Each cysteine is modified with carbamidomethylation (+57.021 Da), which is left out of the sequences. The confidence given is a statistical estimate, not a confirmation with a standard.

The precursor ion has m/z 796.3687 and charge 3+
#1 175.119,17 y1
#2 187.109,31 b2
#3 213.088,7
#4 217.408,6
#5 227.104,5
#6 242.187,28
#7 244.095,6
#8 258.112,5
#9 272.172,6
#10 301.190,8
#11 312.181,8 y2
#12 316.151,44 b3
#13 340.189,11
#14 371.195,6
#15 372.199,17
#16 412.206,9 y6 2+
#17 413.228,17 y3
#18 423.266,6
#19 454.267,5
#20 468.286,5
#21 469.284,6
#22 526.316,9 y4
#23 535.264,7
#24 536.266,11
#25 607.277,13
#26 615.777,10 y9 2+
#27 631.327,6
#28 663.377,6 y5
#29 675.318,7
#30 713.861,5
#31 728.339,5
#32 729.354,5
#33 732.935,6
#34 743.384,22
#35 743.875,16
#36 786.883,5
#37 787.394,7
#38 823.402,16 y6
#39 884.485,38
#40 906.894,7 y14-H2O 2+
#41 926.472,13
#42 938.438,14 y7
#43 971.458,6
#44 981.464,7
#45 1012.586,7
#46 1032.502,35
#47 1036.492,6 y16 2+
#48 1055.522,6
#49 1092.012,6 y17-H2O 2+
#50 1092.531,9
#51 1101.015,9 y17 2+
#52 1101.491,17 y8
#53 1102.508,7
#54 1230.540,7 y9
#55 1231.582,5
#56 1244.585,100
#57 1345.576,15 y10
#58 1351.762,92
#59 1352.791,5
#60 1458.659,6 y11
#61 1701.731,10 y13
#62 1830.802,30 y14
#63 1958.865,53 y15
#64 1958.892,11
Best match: SVEIKEDQIDEYDCHLTHR
Est. probability: 0.99
Chemical formula: C100H155N29O37S | Calculated monoisotopic mass: 2386.0859 Da | Share of listed intensity explained: 37% | Backbone bonds with an ion: 16 of 18 | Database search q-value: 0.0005 | Neutral mass: 2386.084 Da

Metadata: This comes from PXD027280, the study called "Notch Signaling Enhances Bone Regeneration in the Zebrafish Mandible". Material from Danio rerio was analysed. Sample conditions: material: regenerating mandible tissue. enzyme=trypsin. Recorded on Q Exactive HF. These are deconvoluted peaks, so an ion of higher charge, the precursor included, can appear at its 1+ m/z.